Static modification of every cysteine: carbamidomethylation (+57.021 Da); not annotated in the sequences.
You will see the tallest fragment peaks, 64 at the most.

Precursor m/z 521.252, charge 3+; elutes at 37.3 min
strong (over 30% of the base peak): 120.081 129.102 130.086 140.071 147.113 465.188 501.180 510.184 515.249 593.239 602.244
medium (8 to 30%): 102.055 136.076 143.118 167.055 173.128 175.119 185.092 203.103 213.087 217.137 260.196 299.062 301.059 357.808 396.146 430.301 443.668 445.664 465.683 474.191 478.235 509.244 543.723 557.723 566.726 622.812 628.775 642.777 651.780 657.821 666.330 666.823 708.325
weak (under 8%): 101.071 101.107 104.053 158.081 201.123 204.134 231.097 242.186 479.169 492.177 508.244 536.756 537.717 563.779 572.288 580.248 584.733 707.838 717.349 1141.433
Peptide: ETSTAVYNDIAVLK and a calcium ion in place of two protons (+37.947 Da), position not fixed by the fragments
Confidence: tentative
Observed mass: 1560.734 Da
Peak annotations: 147.113 y1 +K, 260.196 y2 +L, 430.301 y4 +AV, 572.288 y10^2, 622.812 y11^2 +T, 666.330 y12^2 +S, 231.097 b2 +ET, 129.102 y1-H2O, 130.086 y1-NH3, 242.186 y2-H2O, 478.235 y8-H2O^2, 563.779 y10-NH3^2, 657.821 y12-NH3^2, 213.087 b2-H2O, 102.055 a1, 203.103 a2, 515.249 precursor-H2O^3, 101.107 immonium K, 136.076 immonium Y

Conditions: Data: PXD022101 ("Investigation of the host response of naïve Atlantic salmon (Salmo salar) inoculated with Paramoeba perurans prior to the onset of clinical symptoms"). The sample originates from Salmo salar. The sample: material: blood serum. Protein digestion was performed with trypsin. Tandem mass spectra were obtained on Q Exactive by means of HCD fragmentation.